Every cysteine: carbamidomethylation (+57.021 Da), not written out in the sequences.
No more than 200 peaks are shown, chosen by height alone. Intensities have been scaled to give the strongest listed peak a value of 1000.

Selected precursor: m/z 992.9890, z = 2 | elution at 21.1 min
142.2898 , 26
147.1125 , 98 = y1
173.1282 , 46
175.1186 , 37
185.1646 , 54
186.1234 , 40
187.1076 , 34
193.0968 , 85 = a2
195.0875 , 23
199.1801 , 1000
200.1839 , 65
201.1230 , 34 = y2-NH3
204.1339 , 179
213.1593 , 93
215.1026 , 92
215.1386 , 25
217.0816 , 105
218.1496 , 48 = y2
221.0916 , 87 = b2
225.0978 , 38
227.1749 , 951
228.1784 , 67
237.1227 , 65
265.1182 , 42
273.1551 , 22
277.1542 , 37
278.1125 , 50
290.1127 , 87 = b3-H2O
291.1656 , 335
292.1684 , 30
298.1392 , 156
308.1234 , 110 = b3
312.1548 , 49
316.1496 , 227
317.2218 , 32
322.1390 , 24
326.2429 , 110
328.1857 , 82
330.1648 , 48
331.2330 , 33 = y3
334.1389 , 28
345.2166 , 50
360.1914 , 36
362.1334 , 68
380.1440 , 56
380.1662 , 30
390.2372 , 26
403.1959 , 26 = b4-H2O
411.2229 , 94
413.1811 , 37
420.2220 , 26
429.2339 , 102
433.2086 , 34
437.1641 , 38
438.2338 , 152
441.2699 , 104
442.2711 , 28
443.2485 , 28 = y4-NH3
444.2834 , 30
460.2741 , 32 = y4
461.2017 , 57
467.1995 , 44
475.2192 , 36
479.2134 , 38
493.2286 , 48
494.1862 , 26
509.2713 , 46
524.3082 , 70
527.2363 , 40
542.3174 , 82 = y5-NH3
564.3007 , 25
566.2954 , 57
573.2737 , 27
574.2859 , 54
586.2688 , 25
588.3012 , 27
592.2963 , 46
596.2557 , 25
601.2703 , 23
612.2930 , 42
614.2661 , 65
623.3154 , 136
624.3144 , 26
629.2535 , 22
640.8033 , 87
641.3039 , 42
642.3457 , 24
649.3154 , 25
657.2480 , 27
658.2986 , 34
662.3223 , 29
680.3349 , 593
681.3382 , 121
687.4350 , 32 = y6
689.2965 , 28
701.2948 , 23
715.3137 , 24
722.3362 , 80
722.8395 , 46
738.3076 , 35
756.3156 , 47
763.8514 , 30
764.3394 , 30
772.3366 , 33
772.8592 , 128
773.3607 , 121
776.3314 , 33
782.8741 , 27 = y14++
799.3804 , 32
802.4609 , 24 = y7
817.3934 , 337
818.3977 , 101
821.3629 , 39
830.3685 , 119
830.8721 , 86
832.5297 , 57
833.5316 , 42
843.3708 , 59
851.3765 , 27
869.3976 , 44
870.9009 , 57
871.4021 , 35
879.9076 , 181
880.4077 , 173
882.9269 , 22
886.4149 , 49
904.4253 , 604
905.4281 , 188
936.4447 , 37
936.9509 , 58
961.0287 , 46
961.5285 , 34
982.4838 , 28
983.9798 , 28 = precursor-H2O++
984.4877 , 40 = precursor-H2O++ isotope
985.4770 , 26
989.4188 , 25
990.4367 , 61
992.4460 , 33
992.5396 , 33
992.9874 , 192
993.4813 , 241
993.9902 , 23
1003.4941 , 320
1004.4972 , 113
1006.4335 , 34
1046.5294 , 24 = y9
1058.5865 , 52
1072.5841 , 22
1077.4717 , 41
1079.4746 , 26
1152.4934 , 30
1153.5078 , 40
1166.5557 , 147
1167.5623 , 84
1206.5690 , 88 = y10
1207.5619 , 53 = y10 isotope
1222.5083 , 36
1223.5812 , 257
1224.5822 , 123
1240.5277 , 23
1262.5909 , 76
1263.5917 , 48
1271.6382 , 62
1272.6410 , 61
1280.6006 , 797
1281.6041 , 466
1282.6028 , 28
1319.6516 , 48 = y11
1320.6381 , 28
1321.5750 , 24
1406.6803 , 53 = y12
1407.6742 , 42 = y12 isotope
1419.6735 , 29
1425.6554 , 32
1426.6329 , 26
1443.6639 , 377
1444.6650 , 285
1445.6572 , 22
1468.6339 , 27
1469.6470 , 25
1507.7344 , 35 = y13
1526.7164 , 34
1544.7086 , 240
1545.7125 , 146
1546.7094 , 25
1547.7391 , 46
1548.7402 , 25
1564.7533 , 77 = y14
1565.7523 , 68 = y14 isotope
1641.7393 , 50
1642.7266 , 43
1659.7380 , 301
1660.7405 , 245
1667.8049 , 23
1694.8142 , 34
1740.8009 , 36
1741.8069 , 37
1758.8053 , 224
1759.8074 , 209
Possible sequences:
1. GYSIGTSLCEDDKVELAK, highly likely, 90%
Monoisotopic mass: 1983.9459 Da
Cleavages seen: 14 of 17
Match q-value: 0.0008
Observed mass: 1983.963 Da

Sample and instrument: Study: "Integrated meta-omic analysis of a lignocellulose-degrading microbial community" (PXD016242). The sample: organism: SEM1b microbial consortium (Ruminiclostridium thermocellum, Coprothermobacter proteolyticus, Methanothermobacter thermautotrophicus and others); material: cells from culture; medium: spruce cellulose medium; time: 13 h. Protein digestion was performed with trypsin. Instrument used: Q Exactive. Fragmentation used: HCD.